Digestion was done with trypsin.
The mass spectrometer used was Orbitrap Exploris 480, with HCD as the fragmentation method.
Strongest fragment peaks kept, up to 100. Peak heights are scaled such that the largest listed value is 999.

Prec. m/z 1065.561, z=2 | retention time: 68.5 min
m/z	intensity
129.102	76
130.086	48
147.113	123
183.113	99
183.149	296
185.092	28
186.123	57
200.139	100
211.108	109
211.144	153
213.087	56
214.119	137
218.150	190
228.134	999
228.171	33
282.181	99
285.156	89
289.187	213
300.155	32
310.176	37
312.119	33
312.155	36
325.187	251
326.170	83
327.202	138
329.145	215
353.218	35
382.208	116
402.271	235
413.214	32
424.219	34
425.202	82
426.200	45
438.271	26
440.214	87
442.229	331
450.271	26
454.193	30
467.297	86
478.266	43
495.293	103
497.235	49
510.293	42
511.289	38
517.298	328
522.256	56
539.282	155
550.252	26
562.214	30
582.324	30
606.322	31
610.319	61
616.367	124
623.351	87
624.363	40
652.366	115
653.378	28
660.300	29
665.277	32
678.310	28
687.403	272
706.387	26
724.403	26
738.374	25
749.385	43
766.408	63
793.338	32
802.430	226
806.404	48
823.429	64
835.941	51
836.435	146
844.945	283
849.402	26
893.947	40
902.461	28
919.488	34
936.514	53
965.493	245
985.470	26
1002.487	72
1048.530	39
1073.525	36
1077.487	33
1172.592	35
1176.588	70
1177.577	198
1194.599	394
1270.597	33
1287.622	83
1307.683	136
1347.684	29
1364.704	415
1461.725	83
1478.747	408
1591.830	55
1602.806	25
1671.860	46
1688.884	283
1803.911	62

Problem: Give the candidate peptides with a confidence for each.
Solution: INVDPINGLQTYDAVDLAAK
Conf.: 99%
Alternative assignments: none

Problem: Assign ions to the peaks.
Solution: 228.134 is b(2)+; 1364.704 is y(13)+; 1478.747 is y(14)+; 1194.599 is y(11)+; 442.229 is b(4)+; 517.298 is y(5)+; 183.149 is int. PI-CO; 844.945 is y(16)++; 1688.884 is y(16)+; 687.403 is y(7)+; 325.187 is int. PIN; 965.493 is y(9)+; 402.271 is y(4)+; 802.430 is y(8)+; 329.145 is int. NVD; 289.187 is y(3)+; 1177.577 is y(11)-NH3+; 218.150 is y(2)+; 539.282 is b(5)+; 211.144 is int. PI; 836.435 is y(16)-NH3++; 327.202 is b(3)+; 214.119 is int. NV; 1307.683 is y(12)+; 616.367 is y(6)+; 147.113 is y(1)+; 382.208 is int. PING; 652.366 is b(6)+; 211.108 is b(2)-NH3+; 495.293 is int. PINGL; 200.139 is a(2)+; 285.156 is int. ING; 623.351 is int. PINGLQ; 440.214 is int. DPIN; 326.170 is int. DPI; 1461.725 is y(14)-NH3+; 425.202 is b(4)-NH3+; 129.102 is y(1)-H2O+; 1176.588 is y(11)-H2O+; 823.429 is b(8)+; 766.408 is b(7)+; 1803.911 is y(17)+; 186.123 is int. NV-CO; 213.087 is int. DP; 522.256 is b(5)-NH3+; 1591.830 is y(15)+; 936.514 is b(9)+; 835.941 is y(16)-H2O++; 806.404 is b(8)-NH3+; 130.086 is y(1)-NH3+; 1671.860 is y(16)-NH3+; 426.200 is int. NVDP; 749.385 is b(7)-NH3+; 893.947 is y(17)-NH3++; 1048.530 is y(10)-H2O+; 511.289 is a(5)+; 310.176 is b(3)-NH3+; 312.155 is int. VDP; 424.219 is b(4)-H2O+; 919.488 is b(9)-NH3+; 300.155 is int. DLA; 413.214 is int. NGLQ; 1347.684 is y(13)-NH3+; 902.461 is y(17)++; 185.092 is int. DP-CO

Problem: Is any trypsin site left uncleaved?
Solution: Count: 0.

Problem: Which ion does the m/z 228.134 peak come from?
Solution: At m/z 228.134: b(2)+, corresponding to the first 2 residues (IN), charge 1+.